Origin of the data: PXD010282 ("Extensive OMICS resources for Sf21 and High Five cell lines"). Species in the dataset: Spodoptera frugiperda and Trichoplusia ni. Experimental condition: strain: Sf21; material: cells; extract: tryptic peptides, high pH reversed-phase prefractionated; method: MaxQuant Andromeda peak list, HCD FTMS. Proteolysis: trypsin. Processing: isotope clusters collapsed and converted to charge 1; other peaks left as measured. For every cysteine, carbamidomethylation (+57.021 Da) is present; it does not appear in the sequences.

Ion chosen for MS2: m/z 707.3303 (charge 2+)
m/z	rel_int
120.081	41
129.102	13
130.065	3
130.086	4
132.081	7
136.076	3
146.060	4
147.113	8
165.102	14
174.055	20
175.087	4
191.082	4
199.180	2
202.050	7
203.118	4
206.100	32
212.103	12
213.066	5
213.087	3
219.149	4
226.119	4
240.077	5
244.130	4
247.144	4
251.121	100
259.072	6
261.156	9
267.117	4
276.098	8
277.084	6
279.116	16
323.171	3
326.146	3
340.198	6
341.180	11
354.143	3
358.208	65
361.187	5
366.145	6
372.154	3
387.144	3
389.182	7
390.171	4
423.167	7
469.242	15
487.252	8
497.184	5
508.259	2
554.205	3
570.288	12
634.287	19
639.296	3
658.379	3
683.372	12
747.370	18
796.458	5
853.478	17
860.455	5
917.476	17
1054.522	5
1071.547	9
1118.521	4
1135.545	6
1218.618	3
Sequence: MFW[Dioxidation]GLIM[Oxidation]EPNK
Certainty: 0.90
PTMs: dioxidation on W3 and oxidation on M7
Monoisotopic mass: 1412.6468 Da
Precursor error: -0.6 ppm
Cleavages seen: 9 of 10
Precursor neutral mass: 1412.646 Da
Residues the ladder does not order: M1-F2
Peak assignments: y1+ at 147.113, y2+ at 261.156, y3+ at 358.208, y4+ at 487.252, y5+ at 634.287, y6+ at 747.370, y7+ at 860.455, y8+ at 917.476, y9+ at 1135.545, b2+ at 279.116, b3+ at 497.184, b4+ at 554.205, y1-H2O+ at 129.102, y1-NH3+ at 130.086, y2-NH3+ at 244.130, y3-H2O+ at 340.198, y3-NH3+ at 341.180, y4-H2O+ at 469.242, y5-CH4SO+ at 570.288, y6-CH4SO+ at 683.372, y7-CH4SO+ at 796.458, y8-CH4SO+ at 853.478, y9-CH4SO+ at 1071.547, y9-NH3+ at 1118.521, y10-CH4SO+ at 1218.618, a2+ at 251.121, internal-PN at 212.103, internal-M[Oxidation]E-H2O at 259.072, internal-W[Dioxidation]G at 276.098, internal-M[Oxidation]E at 277.084, internal-FW[Dioxidation] at 366.145, internal-W[Dioxidation]GL at 389.182, internal-IM[Oxidation]E at 390.171, internal-FW[Dioxidation]G at 423.167, immonium F at 120.081